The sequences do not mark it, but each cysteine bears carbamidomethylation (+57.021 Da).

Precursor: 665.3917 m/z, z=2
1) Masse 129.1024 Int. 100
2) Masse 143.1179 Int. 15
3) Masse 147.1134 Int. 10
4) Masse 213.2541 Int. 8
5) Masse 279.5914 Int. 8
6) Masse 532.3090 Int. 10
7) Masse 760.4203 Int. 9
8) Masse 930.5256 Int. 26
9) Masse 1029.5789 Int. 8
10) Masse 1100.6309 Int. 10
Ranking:
1. KTAVGIDIGGTGIK - 90%
Formula: C58H104N16O19; Precursor error: +1.9 ppm; Explained intensity: 81%; Backbone bonds with an ion: 5 of 13; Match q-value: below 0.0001; Order not shown by the fragments: K1-T2, A3-V4, G5-I6, D7-I8, G9-I13
Peak annotations: y1 at 147.1134 | y6 at 532.3090 | y8 at 760.4203 | y10 at 930.5256 | y12 at 1100.6309 | y1-H2O at 129.1024

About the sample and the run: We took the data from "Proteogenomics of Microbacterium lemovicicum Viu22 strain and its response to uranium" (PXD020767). Taxon: Microbacterium sp. LEw-1055. The sample: strain: Viu22. Enzymatic digestion was performed using trypsin. The peptides were measured on Q Exactive HF.